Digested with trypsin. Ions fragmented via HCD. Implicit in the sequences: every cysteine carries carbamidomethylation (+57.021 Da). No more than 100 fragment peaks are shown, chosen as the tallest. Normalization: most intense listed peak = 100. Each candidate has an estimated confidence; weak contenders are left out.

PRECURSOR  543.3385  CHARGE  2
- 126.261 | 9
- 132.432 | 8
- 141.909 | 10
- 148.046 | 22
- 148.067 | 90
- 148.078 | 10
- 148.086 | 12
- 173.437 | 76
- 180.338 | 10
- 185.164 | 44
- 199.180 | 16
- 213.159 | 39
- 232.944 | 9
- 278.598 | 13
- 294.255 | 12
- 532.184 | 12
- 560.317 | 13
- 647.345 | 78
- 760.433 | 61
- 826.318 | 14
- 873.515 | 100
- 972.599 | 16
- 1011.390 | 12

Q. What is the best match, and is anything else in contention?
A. IVLLSANSIR
Estimated confidence: 0.99
Lower-ranked matches: none in contention

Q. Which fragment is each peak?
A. 873.515 = y(8), 647.345 = y(6), 760.433 = y(7), 185.164 = a(2), 213.159 = b(2), 972.599 = y(9), 560.317 = y(5)

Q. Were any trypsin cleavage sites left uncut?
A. Zero missed sites.

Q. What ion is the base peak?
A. You are looking at y(8) at m/z 873.515, which corresponds to the last 8 residues (LLSANSIR), charge 1+.